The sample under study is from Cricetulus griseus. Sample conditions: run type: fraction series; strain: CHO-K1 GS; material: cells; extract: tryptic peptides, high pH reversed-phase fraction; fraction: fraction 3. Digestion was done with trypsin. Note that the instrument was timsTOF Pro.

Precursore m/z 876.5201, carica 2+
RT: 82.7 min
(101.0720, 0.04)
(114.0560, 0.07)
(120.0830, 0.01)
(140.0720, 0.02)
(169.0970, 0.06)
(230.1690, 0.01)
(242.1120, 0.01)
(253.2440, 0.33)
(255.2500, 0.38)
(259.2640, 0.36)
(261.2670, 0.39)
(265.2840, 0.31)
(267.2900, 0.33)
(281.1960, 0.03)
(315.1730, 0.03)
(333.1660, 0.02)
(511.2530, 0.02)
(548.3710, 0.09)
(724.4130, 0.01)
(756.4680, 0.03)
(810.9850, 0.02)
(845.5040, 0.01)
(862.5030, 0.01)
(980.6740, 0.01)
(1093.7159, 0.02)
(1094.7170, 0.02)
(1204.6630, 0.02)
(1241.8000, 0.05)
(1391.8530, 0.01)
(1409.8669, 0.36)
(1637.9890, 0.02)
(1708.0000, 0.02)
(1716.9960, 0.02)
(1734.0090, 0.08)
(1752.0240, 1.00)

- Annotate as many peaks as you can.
  y2 (548.3710), y3 (980.6740), y4 (1094.7170), y5 (1241.8000), y7 (1409.8669), b1 (114.0560), b2 (242.1120), b5 (511.2530), b8 (1204.6630), y9-H2O²⁺ (810.9850), p (1752.0240), imm. Q (101.0720), imm. F (120.0830)

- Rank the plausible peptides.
  [Acetyl]-AQTPAFNK[TMTpro]PK[TMTpro] (confidence 0.99)

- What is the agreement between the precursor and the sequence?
  Calc. m/z 876.5186, error +1.7 ppm.

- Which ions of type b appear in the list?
  b1, b2, b5 and b8.

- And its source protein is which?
  Adenosine deaminase (Ada, G3HLR7), residues 2 to 11.

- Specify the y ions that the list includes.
  y2, y3, y4, y5 and y7.